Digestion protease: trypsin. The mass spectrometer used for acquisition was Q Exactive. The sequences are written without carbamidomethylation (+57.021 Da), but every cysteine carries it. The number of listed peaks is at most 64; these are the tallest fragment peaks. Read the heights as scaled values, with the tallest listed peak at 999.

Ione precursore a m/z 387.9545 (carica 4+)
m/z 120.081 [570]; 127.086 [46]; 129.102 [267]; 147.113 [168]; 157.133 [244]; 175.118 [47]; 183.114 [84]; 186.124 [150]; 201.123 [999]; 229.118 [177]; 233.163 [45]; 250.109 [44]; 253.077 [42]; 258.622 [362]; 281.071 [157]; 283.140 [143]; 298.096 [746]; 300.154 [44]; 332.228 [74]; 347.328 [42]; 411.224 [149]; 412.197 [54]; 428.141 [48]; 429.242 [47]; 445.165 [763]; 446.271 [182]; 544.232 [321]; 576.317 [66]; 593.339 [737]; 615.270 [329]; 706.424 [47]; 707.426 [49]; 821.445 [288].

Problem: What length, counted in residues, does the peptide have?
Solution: The peptide is 13 residues long.

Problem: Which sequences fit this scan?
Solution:
  CHFVAIDIFNGKK [0.99]

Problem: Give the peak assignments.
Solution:
internal-ID-CO	201.123
b3	445.165
b2	298.096
y5	593.339
F immonium	120.081
b5	615.270
b4	544.232
y7	821.445
y1-H2O	129.102
y4	446.271
internal-ID	229.118
y1	147.113
internal-GK	186.124
y7(2+)	411.224
y3	332.228
y5-NH3	576.317
y6	706.424
y4-NH3	429.242
internal-AID	300.154

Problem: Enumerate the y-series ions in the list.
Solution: y1, y3, y4, y5, y6 and y7.